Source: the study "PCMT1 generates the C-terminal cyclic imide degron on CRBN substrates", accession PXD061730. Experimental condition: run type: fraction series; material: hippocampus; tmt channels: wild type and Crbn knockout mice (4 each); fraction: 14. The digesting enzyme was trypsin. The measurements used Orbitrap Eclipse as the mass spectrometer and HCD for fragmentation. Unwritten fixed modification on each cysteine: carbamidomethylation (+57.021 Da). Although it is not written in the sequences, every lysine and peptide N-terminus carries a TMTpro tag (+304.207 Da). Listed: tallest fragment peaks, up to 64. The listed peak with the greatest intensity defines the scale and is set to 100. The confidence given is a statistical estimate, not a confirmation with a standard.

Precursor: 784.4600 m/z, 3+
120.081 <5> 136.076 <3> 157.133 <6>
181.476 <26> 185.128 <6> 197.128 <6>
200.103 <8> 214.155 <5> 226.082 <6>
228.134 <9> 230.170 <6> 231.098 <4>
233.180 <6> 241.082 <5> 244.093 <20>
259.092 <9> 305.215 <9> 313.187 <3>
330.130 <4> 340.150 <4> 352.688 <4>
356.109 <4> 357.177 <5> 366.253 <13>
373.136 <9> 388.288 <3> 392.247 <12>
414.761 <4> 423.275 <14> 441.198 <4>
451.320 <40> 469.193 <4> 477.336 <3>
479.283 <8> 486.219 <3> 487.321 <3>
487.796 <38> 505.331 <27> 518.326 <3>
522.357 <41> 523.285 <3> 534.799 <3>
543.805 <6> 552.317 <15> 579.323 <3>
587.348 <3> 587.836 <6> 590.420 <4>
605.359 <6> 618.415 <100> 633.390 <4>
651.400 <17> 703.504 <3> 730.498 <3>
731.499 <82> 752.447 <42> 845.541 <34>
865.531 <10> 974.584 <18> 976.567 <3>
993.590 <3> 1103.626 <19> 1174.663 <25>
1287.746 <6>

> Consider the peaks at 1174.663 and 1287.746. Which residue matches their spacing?
The residue matching the gap of 113.083 is leucine or isoleucine (L/I), residue mass 113.084.

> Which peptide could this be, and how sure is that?
SLLLNEEALAQITEAK
Chance of being right: 99%

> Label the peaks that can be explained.
mz,ion
451.32,y(1)
522.36,y(2)
651.40,y(3)
752.45,y(4)
865.53,y(5)
993.59,y(6)
392.25,b(1)
505.33,b(2)
618.42,b(3)
731.50,b(4)
845.54,b(5)
974.58,b(6)
1103.63,b(7)
1174.66,b(8)
1287.75,b(9)
633.39,y(3)-H2O
976.57,y(6)-NH3
487.32,b(2)-H2O
477.34,a(2)
590.42,a(3)
703.50,a(4)
157.13,int. AL-CO
185.13,int. AL
200.10,int. AQ
226.08,int. NE-H2O
228.13,int. LN
231.10,int. TE
241.08,int. EE-H2O
244.09,int. NE
259.09,int. EE
313.19,int. LAQ
330.13,int. EEA
357.18,int. LNE
373.14,int. NEE
486.22,int. LNEE
305.22,intact tag

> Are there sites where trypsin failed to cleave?
No missed cleavages.

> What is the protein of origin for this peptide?
HEAT repeat-containing protein 5B (HEATR5B, Q9P2D3, Homo sapiens), residues 6 to 21; it is shared, with other genes numbering 1.

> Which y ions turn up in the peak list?
y1, y2, y3, y4, y5 and y6.